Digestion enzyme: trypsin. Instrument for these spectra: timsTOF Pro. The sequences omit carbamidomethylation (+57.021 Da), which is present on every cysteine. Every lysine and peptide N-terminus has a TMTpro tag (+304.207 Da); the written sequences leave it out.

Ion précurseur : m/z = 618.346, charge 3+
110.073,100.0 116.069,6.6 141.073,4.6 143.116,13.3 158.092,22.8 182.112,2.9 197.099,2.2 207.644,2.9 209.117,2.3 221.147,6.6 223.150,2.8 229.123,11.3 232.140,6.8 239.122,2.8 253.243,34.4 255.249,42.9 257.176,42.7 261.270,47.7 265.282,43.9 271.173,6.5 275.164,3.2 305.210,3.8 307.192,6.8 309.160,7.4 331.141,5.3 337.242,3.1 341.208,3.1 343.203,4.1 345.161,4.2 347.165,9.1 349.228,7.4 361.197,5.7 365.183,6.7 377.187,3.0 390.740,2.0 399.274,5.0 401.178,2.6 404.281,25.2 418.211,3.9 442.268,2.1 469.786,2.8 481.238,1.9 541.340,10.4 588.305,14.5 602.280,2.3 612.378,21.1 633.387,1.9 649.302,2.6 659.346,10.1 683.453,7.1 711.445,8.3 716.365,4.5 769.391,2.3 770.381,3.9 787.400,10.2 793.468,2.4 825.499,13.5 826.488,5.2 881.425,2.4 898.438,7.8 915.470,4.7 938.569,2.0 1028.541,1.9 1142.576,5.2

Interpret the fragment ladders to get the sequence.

The precursor is at m/z 618.346, its charge is 3+, and its neutral mass is 1852.016 Da.

Reading from the C-terminal end, the y series starts at water plus a proton (19.018):
y2 232.140: +213.122 = possibly G + R, or N + V
y3 347.165: +115.025 = D
y? 588.305: +241.140 = possibly L/I + Q
y? 659.346: +71.041 = A
y? 787.400: +128.054 = Q
y? 915.470: +128.070 = Q
y? 1028.541: +113.071 = L/I
y? 1142.576: +114.035 = N
What remains between the final y ion and the whole peptide (MH+)? 710.45 = a gap of unknown composition

The b ions, taken from the N-terminus, build up from a proton (1.007):
b1 404.281: +403.274 = V with the terminal +304.21
b2 541.340: +137.059 = H
b3 612.378: +71.038 = A
b4 711.445: +99.067 = V
b5 825.499: +114.054 = N
b6 938.569: +113.070 = L/I

These steps get as far as VHAVNLQQA(241.140 Da)D(213.122 Da), leaving the gaps open. Mass does not tell L from I, so L stands for either.

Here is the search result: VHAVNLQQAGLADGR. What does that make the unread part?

The gap of 241.140 is GLA, calculated 241.143.
The gap of 213.122 is GR, calculated 213.123.
Its calculated mass is 1852.024 Da, and the precursor gives 1852.016.

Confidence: secure
Peak identities:
- y2, 232.140
- y3, 347.165
- y6, 588.305
- y7, 659.346
- y8, 787.400
- y9, 915.470
- y10, 1028.541
- y11, 1142.576
- b1, 404.281
- b2, 541.340
- b2++, 271.173
- b3, 612.378
- b4, 711.445
- b5, 825.499
- b6, 938.569
- b6++, 469.786
- y1-NH3, 158.092
- y4-NH3, 401.178
- y8-H2O, 769.391
- y8-NH3, 770.381
- y9-NH3, 898.438
- y14-H2O++, 716.365
- a4, 683.453
- H immonium, 110.073